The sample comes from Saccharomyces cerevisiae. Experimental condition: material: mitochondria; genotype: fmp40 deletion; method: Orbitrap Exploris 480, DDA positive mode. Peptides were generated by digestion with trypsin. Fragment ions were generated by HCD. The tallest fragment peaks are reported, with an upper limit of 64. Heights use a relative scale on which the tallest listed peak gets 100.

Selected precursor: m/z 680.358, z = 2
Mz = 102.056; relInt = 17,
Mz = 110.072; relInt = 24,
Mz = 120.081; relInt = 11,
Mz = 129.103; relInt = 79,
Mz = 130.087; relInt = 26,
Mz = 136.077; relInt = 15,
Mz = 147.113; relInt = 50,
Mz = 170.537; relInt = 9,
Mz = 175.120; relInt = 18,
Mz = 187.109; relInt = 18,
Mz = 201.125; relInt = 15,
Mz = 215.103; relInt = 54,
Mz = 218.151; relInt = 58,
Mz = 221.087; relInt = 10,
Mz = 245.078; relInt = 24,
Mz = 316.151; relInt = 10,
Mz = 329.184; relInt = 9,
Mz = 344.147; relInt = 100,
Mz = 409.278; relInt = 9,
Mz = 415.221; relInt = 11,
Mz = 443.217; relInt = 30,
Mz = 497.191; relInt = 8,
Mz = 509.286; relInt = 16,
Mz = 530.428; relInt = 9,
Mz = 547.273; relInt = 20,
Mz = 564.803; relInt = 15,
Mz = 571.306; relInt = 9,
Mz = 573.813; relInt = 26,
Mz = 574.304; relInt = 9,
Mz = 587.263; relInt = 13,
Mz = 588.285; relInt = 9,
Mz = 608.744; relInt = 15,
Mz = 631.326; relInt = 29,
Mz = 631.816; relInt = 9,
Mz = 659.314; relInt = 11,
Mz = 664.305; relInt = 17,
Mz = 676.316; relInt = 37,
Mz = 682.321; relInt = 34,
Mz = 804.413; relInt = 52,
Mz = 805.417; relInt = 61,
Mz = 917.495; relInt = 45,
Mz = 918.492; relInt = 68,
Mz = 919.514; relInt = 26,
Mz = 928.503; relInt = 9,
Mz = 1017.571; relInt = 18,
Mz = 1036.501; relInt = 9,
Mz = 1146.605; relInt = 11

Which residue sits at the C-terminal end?
Residue: lysine (K).

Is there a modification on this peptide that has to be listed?
No, there is none to report.

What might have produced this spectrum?
VDEVIKEAEEAK
Chance of being right: 0.99

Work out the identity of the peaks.
y1+ (147.11) | y2+ (218.15) | y5+ (547.27) | y6+ (676.32) | y7+ (804.41) | y8+ (917.50) | b2+ (215.10) | b3+ (344.15) | b4+ (443.22) | y1-H2O+ (129.10) | y1-NH3+ (130.09) | y2-NH3+ (201.13) | y3-H2O+ (329.18) | a2+ (187.11) | a3+ (316.15) | a4+ (415.22) | internal-DE (245.08) | imm(E) (102.06)

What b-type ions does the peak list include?
b2, b3 and b4.

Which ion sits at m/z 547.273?
The peak at m/z 547.273 is the ion y5+, which here means the last 5 residues (AEEAK), charge 1+.

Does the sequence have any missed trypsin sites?
1 missed, following K6.

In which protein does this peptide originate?
Biotin synthase, mitochondrial (BIO2, P32451), residues 124 to 135.